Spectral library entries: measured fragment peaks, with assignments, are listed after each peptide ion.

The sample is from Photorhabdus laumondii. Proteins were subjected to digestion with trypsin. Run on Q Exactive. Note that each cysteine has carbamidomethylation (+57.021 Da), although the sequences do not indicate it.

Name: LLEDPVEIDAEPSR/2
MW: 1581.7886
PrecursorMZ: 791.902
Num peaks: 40
169.134 11 internal PV-CO
175.119 7 y1
183.077 10
197.129 8 internal PV
199.181 85 a2
200.103 35
227.176 59 b2
243.134 6 internal LE
245.077 5 internal ED
286.140 6
312.156 4 internal DPV
326.172 12 internal PVE
356.218 9 b3
358.161 14 internal LED
359.204 24 y3
439.261 4 internal PVEI
441.199 6 internal EDPV
471.245 16 b4
488.246 7 y4
554.284 7 internal PVEID
556.783 30 y10²⁺
559.284 23 y5
614.296 5 y11²⁺
635.352 17
667.364 4 b6
674.311 32 y6
787.395 30 y7
796.409 4 b7
798.414 4
855.435 19
916.438 40 y8
984.478 18
1015.506 14 y9
1112.560 100 y10
1154.585 12
1227.585 32 y11
1269.615 15
1338.620 6 y12-H2O
1356.631 33 y12
1382.694 10
Probability correct: 0.99

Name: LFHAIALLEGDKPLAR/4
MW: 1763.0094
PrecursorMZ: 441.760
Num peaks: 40
129.103 49
157.134 9 internal AI-CO
175.119 14 y1
185.129 8 internal AI
199.181 10
209.106 6 internal HA
215.139 16 internal LE-CO
226.119 15
228.650 6 y4²⁺
243.134 9 internal LE
244.129 6 internal DK
246.156 9 y2
277.676 16
283.140 6
285.135 11 internal FH
292.698 11 y5²⁺
313.194 8
356.173 7 internal FHA
359.240 8 y3
378.722 37 y7²⁺
384.167 5
393.224 6 internal HAIA
398.219 20 b3
434.238 59 y8-H2O²⁺
456.293 100 y4
469.256 29 b4
481.774 5
499.786 44 y9²⁺
540.293 14
554.346 6 a5
556.328 7 y10²⁺
582.340 21 b5
584.390 22 y5
591.847 7 y11²⁺
625.384 7 a6
653.377 56 b6
699.413 5 y6
756.437 23 y7
766.461 22 b7
885.480 13 y8
Probability correct: 0.99

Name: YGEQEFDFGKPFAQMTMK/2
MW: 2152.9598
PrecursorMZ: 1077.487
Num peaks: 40
187.075 8 internal GE
221.092 11 b2
240.098 9 internal EQ-H2O
258.108 17 internal EQ
278.153 17 y2
315.130 11 internal GEQ
350.135 19 b3
367.161 11
379.201 22 y3
444.175 7 internal GEQE
444.229 6 internal PFAQ
478.193 17 b4
510.242 18 y4
521.085 8
542.306 7
607.236 19 b5
638.300 11 y5
709.346 12
754.304 10 b6
808.409 7
855.437 6
869.331 22 b7
894.414 9 y15-NH3²⁺
902.924 8 y15²⁺
953.459 100 y8
996.456 9
1016.397 9 b8
1068.487 8 precursor-H2O²⁺
1068.983 18 precursor-NH3²⁺
1081.553 10 y9
1138.576 33 y10
1157.531 7
1201.515 9 b10
1228.571 13
1285.646 31 y11
1341.656 7
1400.673 26 y12
1547.740 23 y13
1676.786 11 y14
1709.865 9
Probability correct: 0.99

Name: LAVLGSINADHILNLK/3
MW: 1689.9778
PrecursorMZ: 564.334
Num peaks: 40
120.081 15
129.103 20 y1-H2O
130.087 10 y1-NH3
136.076 10
143.118 24 internal AV-CO
147.113 22 y1
157.134 61 a2
171.113 17 internal AV
173.129 10
185.129 100 b2
185.165 31 internal VL-CO
213.160 14 internal VL
228.134 9 internal IN
239.176 13
240.134 13 internal LGS-H2O
243.134 8
258.145 12 internal LGS
260.197 12 y2
284.197 42 b3
357.214 8 y3-NH3
374.240 15 y3
487.324 18 y4
519.292 19 y9²⁺
575.832 15 y10²⁺
600.408 8 y5
619.349 17 y11²⁺
638.854 9 y12-H2O²⁺
639.350 15 y12-NH3²⁺
647.860 68 y12²⁺
695.893 9 y13-NH3²⁺
704.402 42 y13²⁺
737.468 16 y6
753.936 13 y14²⁺
808.393 10
852.495 19 y7
921.482 9
923.532 18 y8
1037.575 35 y9
1148.611 10
1294.716 14 y12
Probability correct: 0.99